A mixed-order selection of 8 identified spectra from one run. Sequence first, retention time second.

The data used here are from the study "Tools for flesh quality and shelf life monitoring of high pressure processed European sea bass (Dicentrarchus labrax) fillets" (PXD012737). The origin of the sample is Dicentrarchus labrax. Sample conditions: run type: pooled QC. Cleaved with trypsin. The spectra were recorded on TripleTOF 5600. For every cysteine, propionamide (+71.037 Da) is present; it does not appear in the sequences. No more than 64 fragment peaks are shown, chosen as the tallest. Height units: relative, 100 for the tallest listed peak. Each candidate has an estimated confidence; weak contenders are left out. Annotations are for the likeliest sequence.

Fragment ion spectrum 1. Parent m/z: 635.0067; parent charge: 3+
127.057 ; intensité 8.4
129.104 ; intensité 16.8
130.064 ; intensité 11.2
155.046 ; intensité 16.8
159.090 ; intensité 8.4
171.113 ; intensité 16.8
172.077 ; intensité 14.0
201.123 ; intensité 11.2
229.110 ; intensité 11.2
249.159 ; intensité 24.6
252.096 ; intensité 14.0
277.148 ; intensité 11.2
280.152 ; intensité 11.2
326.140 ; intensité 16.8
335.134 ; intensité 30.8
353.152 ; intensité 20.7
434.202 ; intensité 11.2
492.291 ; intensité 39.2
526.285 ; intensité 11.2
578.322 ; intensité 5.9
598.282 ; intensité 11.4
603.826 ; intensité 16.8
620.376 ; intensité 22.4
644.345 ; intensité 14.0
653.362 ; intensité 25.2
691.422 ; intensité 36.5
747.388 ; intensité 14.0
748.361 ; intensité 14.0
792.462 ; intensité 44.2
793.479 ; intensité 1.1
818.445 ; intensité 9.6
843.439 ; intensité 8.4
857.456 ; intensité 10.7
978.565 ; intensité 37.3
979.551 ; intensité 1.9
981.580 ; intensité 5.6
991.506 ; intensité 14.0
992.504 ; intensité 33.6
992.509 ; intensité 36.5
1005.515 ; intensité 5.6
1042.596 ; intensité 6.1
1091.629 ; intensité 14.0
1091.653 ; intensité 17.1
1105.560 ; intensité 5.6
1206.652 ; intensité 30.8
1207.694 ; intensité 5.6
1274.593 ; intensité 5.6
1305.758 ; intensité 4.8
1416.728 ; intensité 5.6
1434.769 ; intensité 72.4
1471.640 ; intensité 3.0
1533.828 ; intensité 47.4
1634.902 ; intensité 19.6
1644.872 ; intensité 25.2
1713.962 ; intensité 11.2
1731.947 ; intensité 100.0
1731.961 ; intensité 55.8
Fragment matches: 492.291 (y4) | 620.376 (y5) | 691.422 (y6) | 792.462 (y7) | 978.565 (y8) | 1091.629 (y9) | 1206.652 (y10) | 603.826 (y10++) | 653.362 (y11++) | 1434.769 (y12) | 1533.828 (y13) | 1634.902 (y14) | 1731.947 (y15) | 598.282 (b6) | 1416.728 (y12-H2O) | 1713.962 (y15-H2O) | 857.456 (y15-H2O++) | 155.046 (b2-NH3) | 252.096 (b3-NH3) | 353.152 (b4-NH3) | 171.113 (internal GL) | 201.123 (internal TV) | 526.285 (internal PTVEV) | 159.090 (immonium W)
Peptide: GNPTVEVDLWTAKGLFR
Certainty: confident
Recorded at 32.3 min

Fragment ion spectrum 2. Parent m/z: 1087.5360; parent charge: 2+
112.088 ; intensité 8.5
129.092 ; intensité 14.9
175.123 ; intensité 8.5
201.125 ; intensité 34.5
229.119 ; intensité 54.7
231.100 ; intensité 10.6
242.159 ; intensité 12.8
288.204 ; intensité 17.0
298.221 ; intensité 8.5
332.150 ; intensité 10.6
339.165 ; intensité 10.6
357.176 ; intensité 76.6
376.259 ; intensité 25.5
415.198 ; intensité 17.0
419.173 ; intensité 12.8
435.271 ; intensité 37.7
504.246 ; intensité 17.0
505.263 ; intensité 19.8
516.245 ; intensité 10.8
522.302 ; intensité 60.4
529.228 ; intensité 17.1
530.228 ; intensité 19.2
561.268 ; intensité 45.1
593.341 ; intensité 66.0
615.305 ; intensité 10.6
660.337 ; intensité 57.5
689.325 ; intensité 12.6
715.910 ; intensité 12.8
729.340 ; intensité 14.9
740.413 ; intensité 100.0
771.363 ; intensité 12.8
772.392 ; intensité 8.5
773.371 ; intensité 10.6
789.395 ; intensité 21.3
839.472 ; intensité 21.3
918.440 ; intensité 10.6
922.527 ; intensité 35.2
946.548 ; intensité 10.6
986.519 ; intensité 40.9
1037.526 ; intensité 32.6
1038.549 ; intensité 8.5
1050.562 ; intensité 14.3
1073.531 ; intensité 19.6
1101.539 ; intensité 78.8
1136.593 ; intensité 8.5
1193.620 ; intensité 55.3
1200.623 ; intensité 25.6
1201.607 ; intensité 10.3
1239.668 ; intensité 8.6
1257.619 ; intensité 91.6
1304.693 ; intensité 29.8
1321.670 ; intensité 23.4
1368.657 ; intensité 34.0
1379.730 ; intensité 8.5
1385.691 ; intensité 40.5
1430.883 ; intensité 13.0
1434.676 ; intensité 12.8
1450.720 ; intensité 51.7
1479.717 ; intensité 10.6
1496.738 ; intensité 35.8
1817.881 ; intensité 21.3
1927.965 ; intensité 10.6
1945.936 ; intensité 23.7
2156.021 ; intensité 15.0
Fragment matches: 288.204 (y2) | 435.271 (y3) | 522.302 (y4) | 593.341 (y5) | 740.413 (y6) | 839.472 (y7) | 986.519 (y8) | 1101.539 (y9) | 1200.623 (y10) | 1257.619 (y11) | 1385.691 (y12) | 1817.881 (y16) | 1945.936 (y17) | 229.119 (b2) | 357.176 (b3) | 504.246 (b4) | 561.268 (b5) | 660.337 (b6) | 1073.531 (b10) | 1434.676 (b13) | 1368.657 (y12-NH3) | 1496.738 (y13-H2O) | 1927.965 (y17-H2O) | 339.165 (b3-H2O) | 771.363 (b7-H2O) | 201.125 (a2) | 112.088 (immonium R-NH3)
Peptide: DLQFGVEQGVDM[Oxidation]VFASFIR
Certainty: confident
Recorded at 48.8 min

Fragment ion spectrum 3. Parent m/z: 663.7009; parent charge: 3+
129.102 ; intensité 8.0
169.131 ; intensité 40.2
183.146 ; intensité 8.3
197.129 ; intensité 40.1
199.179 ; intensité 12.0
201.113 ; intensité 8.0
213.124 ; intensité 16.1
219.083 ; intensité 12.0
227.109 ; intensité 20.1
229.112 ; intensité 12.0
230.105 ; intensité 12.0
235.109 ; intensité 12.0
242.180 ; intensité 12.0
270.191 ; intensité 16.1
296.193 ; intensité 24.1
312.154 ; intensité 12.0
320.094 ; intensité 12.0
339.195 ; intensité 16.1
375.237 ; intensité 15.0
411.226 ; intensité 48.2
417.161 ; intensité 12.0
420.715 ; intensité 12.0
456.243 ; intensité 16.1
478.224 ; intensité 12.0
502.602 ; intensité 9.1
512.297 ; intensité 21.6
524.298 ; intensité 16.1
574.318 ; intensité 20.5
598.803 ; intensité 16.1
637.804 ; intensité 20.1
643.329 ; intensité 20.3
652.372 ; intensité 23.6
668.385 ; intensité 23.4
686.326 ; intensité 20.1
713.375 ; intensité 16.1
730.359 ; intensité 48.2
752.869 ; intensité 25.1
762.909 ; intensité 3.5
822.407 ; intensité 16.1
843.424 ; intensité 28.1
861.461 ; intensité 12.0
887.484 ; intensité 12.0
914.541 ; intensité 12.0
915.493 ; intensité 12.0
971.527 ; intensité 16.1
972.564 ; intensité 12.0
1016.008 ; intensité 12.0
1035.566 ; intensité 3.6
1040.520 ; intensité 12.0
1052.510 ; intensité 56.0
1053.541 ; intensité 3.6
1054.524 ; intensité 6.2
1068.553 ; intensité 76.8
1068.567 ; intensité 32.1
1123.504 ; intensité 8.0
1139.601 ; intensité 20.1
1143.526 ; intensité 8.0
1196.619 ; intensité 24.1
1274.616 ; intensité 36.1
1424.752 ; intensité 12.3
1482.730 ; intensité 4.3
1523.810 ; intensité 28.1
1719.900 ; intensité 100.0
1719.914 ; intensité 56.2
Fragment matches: 375.237 (y3) | 512.297 (y4) | 643.329 (y5) | 730.359 (y6) | 971.527 (y8) | 1068.567 (y9) | 1139.601 (y10) | 1196.619 (y11) | 598.803 (y11++) | 1424.752 (y13) | 1523.810 (y14) | 1719.914 (y16) | 270.191 (y2-H2O) | 411.226 (internal PVVD)
Peptide: LGVPVVDIGAPQLSMHSIR
Certainty: confident
Recorded at 31.8 min

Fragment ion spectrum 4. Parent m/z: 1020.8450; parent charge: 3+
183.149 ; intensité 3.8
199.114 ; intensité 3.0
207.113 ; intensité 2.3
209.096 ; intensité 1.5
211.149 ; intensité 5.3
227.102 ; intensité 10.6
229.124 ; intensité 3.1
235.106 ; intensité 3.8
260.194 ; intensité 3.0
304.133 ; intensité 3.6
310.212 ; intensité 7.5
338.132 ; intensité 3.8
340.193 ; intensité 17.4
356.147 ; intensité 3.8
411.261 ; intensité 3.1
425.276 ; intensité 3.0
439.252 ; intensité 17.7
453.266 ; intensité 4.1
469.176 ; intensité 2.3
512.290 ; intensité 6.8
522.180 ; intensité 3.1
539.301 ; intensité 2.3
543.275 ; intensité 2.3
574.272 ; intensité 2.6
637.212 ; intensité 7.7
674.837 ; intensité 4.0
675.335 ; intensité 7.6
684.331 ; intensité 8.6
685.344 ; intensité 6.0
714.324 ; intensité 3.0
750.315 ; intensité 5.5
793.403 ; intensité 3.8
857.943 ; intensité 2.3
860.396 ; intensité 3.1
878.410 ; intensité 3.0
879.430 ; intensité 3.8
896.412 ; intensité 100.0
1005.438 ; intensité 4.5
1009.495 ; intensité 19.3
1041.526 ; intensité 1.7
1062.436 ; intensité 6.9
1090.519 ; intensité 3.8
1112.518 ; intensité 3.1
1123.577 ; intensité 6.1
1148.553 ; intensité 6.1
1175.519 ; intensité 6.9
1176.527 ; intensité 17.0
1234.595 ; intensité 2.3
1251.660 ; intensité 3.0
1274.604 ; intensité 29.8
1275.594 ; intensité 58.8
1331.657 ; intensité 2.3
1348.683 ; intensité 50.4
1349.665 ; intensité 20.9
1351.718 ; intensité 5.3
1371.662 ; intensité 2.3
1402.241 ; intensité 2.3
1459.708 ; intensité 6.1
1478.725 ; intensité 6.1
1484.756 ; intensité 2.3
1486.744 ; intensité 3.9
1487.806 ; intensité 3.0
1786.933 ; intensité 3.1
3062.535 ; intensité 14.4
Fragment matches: 260.194 (y2) | 512.290 (y4) | 684.331 (y6) | 896.412 (y8) | 1009.495 (y9) | 1348.683 (y12) | 674.837 (y12++) | 1786.933 (y16) | 235.106 (b2) | 1005.438 (b8) | 1062.436 (b9) | 1175.519 (b10) | 1274.604 (b11) | 1371.662 (b12) | 1484.756 (b13) | 878.410 (y8-H2O) | 1234.595 (y11-NH3) | 1331.657 (y12-NH3) | 1459.708 (y13-H2O) | 304.133 (b3-H2O) | 207.113 (a2) | 227.102 (internal EP) | 310.212 (internal IVP) | 356.147 (internal EPE) | 439.252 (internal PIVE)
Peptide: YASICQMHGIVPIVEPEILPDGDHDLK
Certainty: confident
Recorded at 33.9 min

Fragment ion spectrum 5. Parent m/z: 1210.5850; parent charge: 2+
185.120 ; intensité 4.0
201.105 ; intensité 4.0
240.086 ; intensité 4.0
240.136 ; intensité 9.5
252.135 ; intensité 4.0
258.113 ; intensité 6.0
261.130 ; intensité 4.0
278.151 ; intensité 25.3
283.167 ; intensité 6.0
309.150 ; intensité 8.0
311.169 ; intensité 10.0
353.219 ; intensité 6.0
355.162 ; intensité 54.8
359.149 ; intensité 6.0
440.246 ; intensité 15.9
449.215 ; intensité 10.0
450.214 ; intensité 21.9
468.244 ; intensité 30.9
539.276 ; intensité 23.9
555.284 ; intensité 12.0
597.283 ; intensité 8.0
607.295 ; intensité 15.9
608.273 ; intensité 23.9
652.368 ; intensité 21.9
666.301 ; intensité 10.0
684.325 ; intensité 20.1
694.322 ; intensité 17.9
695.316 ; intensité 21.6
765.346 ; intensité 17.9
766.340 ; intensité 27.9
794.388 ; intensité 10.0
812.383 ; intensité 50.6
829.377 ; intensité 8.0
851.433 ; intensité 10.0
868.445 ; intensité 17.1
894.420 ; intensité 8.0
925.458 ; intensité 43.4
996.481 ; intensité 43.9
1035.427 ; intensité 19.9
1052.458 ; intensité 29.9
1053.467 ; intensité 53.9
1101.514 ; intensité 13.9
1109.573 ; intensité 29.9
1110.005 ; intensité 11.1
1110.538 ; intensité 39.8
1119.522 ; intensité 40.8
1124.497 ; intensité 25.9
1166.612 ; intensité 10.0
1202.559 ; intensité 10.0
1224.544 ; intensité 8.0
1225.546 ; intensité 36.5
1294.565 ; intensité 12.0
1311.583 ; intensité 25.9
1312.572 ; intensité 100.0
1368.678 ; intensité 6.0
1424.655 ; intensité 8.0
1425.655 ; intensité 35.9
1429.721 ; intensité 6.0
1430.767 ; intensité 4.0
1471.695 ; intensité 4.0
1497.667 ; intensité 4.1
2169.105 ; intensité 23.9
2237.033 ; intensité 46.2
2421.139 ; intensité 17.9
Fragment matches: 278.151 (y2) | 449.215 (y4) | 607.295 (y6) | 694.322 (y7) | 765.346 (y8) | 1052.458 (y11) | 1224.544 (y13) | 1311.583 (y14) | 1424.655 (y15) | 353.219 (b4) | 539.276 (b6) | 652.368 (b7) | 868.445 (b9) | 996.481 (b10) | 1109.573 (b11) | 1368.678 (b14) | 261.130 (y2-NH3) | 1035.427 (y11-NH3) | 1294.565 (y14-NH3) | 1110.005 (y23-NH3++) | 468.244 (internal PAADL)
Peptide: AIPAADLSEQISTAGTEASGTGNMK
Certainty: confident
Recorded at 22.8 min

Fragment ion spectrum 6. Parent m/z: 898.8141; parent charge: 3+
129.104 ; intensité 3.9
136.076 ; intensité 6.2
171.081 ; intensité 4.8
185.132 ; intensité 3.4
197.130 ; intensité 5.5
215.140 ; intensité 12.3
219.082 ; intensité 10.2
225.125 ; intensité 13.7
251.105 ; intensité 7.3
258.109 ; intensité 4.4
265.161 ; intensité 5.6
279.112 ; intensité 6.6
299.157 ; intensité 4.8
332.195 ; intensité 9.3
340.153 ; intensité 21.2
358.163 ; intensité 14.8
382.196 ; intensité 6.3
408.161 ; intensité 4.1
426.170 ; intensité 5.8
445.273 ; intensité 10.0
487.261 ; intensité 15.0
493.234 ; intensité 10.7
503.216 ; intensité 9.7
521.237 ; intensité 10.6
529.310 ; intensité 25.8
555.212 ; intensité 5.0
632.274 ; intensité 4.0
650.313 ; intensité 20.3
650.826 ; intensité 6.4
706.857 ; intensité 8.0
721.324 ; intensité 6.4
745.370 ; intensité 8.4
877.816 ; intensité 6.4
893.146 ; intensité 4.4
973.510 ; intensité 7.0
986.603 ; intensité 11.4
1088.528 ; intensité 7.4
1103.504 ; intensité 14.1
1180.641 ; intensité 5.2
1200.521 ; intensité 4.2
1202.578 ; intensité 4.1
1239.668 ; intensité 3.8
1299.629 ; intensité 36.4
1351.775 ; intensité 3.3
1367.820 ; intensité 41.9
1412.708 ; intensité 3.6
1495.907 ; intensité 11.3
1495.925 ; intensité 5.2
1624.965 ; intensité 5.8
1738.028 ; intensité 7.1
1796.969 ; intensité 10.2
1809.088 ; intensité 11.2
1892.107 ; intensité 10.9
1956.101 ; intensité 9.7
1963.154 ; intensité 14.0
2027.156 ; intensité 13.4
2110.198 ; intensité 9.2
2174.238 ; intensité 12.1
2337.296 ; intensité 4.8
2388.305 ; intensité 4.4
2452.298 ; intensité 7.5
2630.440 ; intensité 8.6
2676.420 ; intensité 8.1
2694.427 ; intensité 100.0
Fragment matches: 332.195 (y4) | 445.273 (y5) | 986.603 (y10) | 1367.820 (y13) | 1495.907 (y14) | 1624.965 (y15) | 1738.028 (y16) | 1809.088 (y17) | 1956.101 (y18) | 2027.156 (y19) | 2174.238 (y20) | 2337.296 (y21) | 2452.298 (y22) | 358.163 (b3) | 129.104 (y1-H2O) | 1892.107 (y18-CH4SO) | 1963.154 (y19-CH4SO) | 2388.305 (y22-CH4SO) | 225.125 (b2-H2O) | 340.153 (b3-H2O) | 503.216 (b4-H2O) | 721.324 (b6-H2O) | 215.140 (a2) | 893.146 (precursor-NH3+++) | 2694.427 (precursor) | 426.170 (internal DYF) | 136.076 (immonium Y)
Peptide: ELDYFAM[Oxidation]ALEKPQRPFLAILGGAK
Certainty: confident
Recorded at 40.1 min

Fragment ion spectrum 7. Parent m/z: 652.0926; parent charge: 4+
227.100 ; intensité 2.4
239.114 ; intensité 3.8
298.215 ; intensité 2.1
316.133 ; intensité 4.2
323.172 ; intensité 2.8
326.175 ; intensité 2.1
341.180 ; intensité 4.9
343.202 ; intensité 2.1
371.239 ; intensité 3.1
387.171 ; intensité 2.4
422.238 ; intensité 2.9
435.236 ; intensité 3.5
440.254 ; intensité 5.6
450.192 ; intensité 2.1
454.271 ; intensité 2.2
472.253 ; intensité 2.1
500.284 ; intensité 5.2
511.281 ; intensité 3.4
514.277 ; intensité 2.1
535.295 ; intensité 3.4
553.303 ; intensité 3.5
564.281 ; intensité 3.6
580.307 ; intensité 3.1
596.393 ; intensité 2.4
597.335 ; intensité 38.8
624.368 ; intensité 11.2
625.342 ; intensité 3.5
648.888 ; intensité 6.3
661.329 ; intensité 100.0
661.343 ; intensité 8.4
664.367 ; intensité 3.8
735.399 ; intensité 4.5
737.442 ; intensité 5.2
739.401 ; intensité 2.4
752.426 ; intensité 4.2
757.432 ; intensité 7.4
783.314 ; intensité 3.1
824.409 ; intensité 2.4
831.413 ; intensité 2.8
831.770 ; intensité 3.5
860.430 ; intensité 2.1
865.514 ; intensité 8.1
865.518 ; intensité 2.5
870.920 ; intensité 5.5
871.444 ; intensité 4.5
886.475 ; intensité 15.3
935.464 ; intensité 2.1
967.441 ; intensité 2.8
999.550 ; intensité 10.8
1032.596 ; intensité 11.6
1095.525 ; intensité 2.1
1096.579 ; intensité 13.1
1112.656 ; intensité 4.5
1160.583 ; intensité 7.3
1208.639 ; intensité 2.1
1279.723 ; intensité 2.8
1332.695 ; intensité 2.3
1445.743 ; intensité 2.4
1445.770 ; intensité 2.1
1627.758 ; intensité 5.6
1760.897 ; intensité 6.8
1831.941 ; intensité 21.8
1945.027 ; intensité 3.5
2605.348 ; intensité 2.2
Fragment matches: 435.236 (y3) | 564.281 (y4) | 661.329 (y5) | 1160.583 (y10) | 1627.758 (y14) | 870.920 (y15++) | 831.413 (y22+++) | 326.175 (b3) | 454.271 (b4) | 624.368 (b6) | 737.442 (b7) | 865.514 (b8) | 1445.770 (b13) | 1760.897 (b16) | 1831.941 (b17) | 1945.027 (b18) | 371.239 (y3-CH4SO) | 500.284 (y4-CH4SO) | 597.335 (y5-CH4SO) | 1096.579 (y10-CH4SO) | 2605.348 (precursor) | 239.114 (internal TH) | 316.133 (internal PAM[Oxidation]) | 341.180 (internal PDK) | 387.171 (internal PAM[Oxidation]A)
Peptide: LPDKVAIQLNDTHPAM[Oxidation]AIPELM[Oxidation]R
Certainty: confident
Recorded at 23.4 min

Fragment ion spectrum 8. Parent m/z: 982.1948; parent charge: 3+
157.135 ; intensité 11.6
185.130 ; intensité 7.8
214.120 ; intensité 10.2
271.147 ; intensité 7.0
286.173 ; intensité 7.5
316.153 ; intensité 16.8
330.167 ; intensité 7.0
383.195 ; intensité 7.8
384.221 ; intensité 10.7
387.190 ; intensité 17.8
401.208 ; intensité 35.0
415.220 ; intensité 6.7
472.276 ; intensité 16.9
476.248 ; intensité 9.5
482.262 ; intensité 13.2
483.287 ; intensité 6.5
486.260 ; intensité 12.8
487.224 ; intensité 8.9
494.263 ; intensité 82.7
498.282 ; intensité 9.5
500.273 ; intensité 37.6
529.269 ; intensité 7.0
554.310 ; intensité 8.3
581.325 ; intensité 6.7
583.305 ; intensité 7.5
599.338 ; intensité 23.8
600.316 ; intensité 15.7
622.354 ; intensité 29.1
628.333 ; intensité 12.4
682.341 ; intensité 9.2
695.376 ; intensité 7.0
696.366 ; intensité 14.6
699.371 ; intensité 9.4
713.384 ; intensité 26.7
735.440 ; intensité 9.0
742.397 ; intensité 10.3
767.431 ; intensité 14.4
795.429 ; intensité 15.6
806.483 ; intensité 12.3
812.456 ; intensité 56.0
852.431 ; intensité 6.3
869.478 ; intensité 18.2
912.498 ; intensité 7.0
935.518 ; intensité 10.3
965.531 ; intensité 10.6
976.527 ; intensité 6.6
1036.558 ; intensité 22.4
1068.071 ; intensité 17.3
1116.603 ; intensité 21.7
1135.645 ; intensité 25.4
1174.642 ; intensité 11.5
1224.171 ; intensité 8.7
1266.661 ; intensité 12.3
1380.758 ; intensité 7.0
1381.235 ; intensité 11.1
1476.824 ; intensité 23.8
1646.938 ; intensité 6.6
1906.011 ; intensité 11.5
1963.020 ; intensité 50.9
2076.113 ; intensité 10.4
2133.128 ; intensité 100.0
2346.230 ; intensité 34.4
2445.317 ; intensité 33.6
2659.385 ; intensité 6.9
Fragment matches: 494.263 (y4) | 622.354 (y5) | 735.440 (y6) | 806.483 (y7) | 935.518 (y8) | 1036.558 (y9) | 1135.645 (y10) | 1266.661 (y11) | 1476.824 (y13) | 767.431 (y14++) | 1646.938 (y15) | 1906.011 (y18) | 1963.020 (y19) | 2076.113 (y20) | 2133.128 (y21) | 1116.603 (y22++) | 2346.230 (y23) | 2445.317 (y24) | 2659.385 (y26) | 185.130 (b2) | 286.173 (b3) | 401.208 (b4) | 500.273 (b5) | 599.338 (b6) | 713.384 (b7) | 812.456 (b8) | 869.478 (b9) | 476.248 (y4-H2O) | 383.195 (b4-H2O) | 482.262 (b5-H2O) | 581.325 (b6-H2O) | 695.376 (b7-H2O) | 696.366 (b7-NH3) | 795.429 (b8-NH3) | 852.431 (b9-NH3) | 965.531 (b10-NH3) | 157.135 (a2) | 472.276 (a5) | 976.527 (precursor-NH3+++) | 214.120 (internal VN) | 316.153 (internal TDV) | 330.167 (internal ITD) | 415.220 (internal TDVV)
Peptide: AITDVVNVGIGGSDLGPLMVTEALKPYSK
Certainty: confident
Recorded at 44.7 min